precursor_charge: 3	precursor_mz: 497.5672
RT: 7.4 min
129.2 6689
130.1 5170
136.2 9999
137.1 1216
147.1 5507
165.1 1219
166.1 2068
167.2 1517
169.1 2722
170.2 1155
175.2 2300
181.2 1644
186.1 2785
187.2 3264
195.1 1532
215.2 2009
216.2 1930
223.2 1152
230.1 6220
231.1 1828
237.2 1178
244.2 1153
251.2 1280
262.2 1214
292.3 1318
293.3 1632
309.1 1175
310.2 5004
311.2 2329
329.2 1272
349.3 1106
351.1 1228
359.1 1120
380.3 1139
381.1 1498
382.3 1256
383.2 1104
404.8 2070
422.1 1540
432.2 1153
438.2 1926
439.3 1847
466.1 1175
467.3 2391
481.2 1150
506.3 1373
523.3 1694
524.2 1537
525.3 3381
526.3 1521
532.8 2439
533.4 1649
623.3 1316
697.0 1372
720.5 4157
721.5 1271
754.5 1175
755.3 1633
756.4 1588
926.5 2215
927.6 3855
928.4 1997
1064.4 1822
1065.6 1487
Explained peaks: 129.2 [y1-H2O], 136.2 [imm Y], 147.1 [y1], 187.2 [a2], 215.2 [b2], 310.2 [y2], 329.2 [b3], 381.1 [y3], 438.2 [y4], 525.3 [y5], 526.3 [y5 isotope], 926.5 [y9]
Proposed sequence: VDNVHGNTESGAYK - very high, 99%
Modifications: none
Monoisotopic mass: 1489.6797 Da
Precursor mass error: +0.0 ppm
Measured neutral mass: 1489.680 Da
Residues whose order the peaks leave open: V1-D2, V4-H5, G6-E9

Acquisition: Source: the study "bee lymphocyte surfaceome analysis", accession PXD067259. The sample derives from Apis mellifera. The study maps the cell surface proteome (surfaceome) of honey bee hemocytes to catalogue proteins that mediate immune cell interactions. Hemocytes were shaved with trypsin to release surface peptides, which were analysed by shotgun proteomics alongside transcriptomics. Conditions of this sample: material: hemocytes; extract: cell-surface tryptic shaving peptides. enzyme=trypsin. Fragmentation by HCD; spectra measured on Orbitrap Exploris 240. Expect fragment mass errors of up to 0.5 m/z.